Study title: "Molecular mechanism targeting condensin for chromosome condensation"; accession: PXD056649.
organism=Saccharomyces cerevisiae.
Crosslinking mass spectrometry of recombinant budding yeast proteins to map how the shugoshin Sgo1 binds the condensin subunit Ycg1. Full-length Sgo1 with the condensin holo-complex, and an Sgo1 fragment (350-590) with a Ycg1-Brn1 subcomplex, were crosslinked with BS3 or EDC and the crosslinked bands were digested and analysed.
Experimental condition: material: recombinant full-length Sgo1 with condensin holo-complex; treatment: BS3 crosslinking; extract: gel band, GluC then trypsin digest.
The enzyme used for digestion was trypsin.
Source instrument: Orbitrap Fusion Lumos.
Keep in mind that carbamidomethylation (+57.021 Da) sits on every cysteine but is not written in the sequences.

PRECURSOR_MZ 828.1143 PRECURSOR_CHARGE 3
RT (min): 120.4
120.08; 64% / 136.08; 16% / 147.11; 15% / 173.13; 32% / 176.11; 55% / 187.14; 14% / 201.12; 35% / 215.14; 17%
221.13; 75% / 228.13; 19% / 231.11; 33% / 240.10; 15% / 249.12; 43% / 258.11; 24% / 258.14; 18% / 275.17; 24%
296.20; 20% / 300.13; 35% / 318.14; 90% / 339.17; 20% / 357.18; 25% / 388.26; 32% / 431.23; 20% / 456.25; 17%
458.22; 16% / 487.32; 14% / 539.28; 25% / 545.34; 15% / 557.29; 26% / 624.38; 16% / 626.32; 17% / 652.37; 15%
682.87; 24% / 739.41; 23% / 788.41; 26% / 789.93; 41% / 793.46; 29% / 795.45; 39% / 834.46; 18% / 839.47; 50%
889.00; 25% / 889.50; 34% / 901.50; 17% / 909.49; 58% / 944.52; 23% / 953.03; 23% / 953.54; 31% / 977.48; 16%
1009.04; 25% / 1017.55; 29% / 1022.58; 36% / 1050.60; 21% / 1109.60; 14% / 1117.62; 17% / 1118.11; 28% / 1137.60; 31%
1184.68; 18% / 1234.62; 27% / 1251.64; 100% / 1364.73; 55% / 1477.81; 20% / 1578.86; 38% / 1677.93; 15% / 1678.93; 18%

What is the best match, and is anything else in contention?
FTSIEQVVTLINDLNGNHVIQK
ID confidence: near certain
Competing matches: nothing close

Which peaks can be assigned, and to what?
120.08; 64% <imm F> / 136.08; 16% <n/a> / 147.11; 15% <y1> / 173.13; 32% <int SI-CO> / 176.11; 55% <n/a> / 187.14; 14% <int TL-CO> / 201.12; 35% <int SI> / 215.14; 17% <int TL>
221.13; 75% <a2> / 228.13; 19% <int QV> / 231.11; 33% <b2-H2O> / 240.10; 15% <int EQ-H2O> / 249.12; 43% <b2> / 258.11; 24% <int EQ> / 258.14; 18% <y2-NH3> / 275.17; 24% <y2>
296.20; 20% <n/a> / 300.13; 35% <n/a> / 318.14; 90% <b3-H2O> / 339.17; 20% <int EQV-H2O> / 357.18; 25% <int EQV> / 388.26; 32% <y3> / 431.23; 20% <b4-H2O> / 456.25; 17% <int EQVV>
458.22; 16% <int SIEQ> / 487.32; 14% <y4> / 539.28; 25% <n/a> / 545.34; 15% <n/a> / 557.29; 26% <n/a> / 624.38; 16% <y5> / 626.32; 17% <y11(2+)> / 652.37; 15% <n/a>
682.87; 24% <y12(2+)> / 739.41; 23% <y13(2+)> / 788.41; 26% <n/a> / 789.93; 41% <y14(2+)> / 793.46; 29% <n/a> / 795.45; 39% <y7> / 834.46; 18% <n/a> / 839.47; 50% <y15(2+)>
889.00; 25% <y16(2+)> / 889.50; 34% <y16(2+) iso1> / 901.50; 17% <n/a> / 909.49; 58% <y8> / 944.52; 23% <y17-NH3(2+)> / 953.03; 23% <y17(2+)> / 953.54; 31% <y17(2+) iso1> / 977.48; 16% <n/a>
1009.04; 25% <y18-NH3(2+)> / 1017.55; 29% <y18(2+)> / 1022.58; 36% <y9> / 1050.60; 21% <n/a> / 1109.60; 14% <n/a> / 1117.62; 17% <y20(2+)> / 1118.11; 28% <y20(2+) iso1> / 1137.60; 31% <y10>
1184.68; 18% <n/a> / 1234.62; 27% <y11-NH3> / 1251.64; 100% <y11> / 1364.73; 55% <y12> / 1477.81; 20% <y13> / 1578.86; 38% <y14> / 1677.93; 15% <y15> / 1678.93; 18% <y15 iso1>

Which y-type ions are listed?
y1, y2, y3, y4, y5, y7, y8, y9, y10, y11, y12, y13, y14, y15, y16, y17, y18 and y20.

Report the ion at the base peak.
That peak, m/z 1251.64, is y11: the last 11 residues (NDLNGNHVIQK), charge 1+.

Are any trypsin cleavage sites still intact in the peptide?
No, none.